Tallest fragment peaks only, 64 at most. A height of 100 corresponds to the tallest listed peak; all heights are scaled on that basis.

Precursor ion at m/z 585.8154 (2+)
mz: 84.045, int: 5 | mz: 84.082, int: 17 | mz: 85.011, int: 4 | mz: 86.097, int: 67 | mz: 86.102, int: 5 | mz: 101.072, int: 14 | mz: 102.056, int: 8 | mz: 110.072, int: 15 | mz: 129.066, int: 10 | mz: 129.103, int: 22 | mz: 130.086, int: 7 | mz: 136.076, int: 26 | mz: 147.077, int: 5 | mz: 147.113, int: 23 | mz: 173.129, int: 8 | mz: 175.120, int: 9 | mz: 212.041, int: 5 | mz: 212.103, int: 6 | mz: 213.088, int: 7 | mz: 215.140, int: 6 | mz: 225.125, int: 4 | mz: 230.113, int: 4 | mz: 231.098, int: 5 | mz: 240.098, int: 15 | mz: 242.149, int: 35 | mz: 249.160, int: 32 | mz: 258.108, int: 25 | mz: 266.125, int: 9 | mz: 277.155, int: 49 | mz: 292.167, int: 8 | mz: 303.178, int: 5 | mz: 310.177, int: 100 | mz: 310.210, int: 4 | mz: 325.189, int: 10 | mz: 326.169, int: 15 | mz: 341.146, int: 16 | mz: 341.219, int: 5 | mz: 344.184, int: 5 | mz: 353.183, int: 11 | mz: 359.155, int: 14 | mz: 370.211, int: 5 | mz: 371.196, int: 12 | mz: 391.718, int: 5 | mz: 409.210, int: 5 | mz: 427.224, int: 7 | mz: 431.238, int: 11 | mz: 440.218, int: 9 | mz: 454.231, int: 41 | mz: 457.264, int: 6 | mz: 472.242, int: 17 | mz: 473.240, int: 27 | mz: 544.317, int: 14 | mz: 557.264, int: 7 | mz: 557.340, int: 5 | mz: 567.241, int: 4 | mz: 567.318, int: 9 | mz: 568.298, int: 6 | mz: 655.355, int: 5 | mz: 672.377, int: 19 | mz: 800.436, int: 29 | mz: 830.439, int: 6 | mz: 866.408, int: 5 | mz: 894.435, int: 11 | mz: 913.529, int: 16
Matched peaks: 84.045 [immonium E-H2O], 86.097 [immonium L/I], 101.072 [immonium Q], 102.056 [a1], 175.120 [y1], 230.113 [a2], 240.098 [b2-H2O], 258.108 [b2], 303.178 [y2], 353.183 [b3-H2O], 370.211 [internal-QIQ], 371.196 [b3], 431.238 [y3], 457.264 [y7^2], 544.317 [y4], 655.355 [y5-NH3], 672.377 [y5], 800.436 [y6], 913.529 [y7]
Proposed sequence: EQIQQLQQR (0.99)
Mods: none | Calculated monoisotopic mass: 1169.6153 Da | Precursor error: +0.8 ppm | Matched intensity: 30% | Cleavages seen: 7 of 8 | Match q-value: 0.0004 | From protein: SAGA complex subunit SPT20 (SPT20, P50875) | Residues: 68-76 | Residues the ladder does not order: E1-Q2

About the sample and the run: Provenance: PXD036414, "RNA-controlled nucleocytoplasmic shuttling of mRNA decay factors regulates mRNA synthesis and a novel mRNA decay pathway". Sample organism: Saccharomyces cerevisiae. Sample details: treatment: anti-FLAG pull-down (bait Xrn1-FLAG); extract: SDS-PAGE in-gel tryptic digest. The protein sample was treated with trypsin for digestion. The fragmentation method was HCD, and the measurements were made on Q Exactive.